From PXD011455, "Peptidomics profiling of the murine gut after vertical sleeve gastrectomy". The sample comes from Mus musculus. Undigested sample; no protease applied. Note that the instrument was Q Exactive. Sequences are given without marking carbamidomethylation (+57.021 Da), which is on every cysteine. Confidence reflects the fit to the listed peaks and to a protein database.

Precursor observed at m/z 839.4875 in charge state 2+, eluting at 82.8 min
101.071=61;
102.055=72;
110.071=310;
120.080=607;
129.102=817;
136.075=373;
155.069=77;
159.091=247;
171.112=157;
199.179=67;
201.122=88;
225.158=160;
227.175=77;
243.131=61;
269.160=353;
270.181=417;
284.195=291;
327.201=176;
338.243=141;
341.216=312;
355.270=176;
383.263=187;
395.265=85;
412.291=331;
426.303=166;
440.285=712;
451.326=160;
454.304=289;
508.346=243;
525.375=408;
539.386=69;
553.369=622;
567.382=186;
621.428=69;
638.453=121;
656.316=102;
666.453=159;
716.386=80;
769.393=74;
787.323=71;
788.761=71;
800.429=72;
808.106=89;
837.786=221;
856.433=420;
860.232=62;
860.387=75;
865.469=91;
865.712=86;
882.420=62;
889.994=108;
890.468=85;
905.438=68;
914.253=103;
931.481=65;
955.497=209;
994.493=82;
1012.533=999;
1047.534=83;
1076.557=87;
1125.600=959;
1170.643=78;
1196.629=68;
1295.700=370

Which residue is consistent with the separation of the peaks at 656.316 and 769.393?
Delta = 113.077; match: leucine or isoleucine (L/I) (residue mass 113.084).

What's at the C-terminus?
The residue is leucine or isoleucine (L/I).

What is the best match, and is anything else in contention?
VGLLGILGVSICGGIHL 0.99

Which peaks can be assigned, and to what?
imm H = 110.071, a2 = 129.102, internal GL = 171.112, internal LL-CO = 199.179, internal SI = 201.122, internal LL = 227.175, y2 = 269.160, b3 = 270.181, internal GLL = 284.195, internal GLLG = 341.216, a4 = 355.270, b4 = 383.263, a5 = 412.291, b5 = 440.285, a6 = 525.375, b6 = 553.369, a7 = 638.453, y6 = 656.316, b7 = 666.453, y7 = 769.393, y8 = 856.433, y9 = 955.497, y10 = 1012.533, y11 = 1125.600, y13 = 1295.700

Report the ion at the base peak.
m/z 1012.533 is identified as y10, representing the last 10 residues (GVSICGGIHL), charge 1+.

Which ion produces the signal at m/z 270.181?
m/z 270.181 is b3: the first 3 residues (VGL), charge 1+.

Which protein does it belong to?
Gastrokine-2 (Gkn2, Q9CQS6), residues 168 to 184.

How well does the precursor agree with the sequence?
A theoretical m/z of 839.4897 puts the error at -2.6 ppm.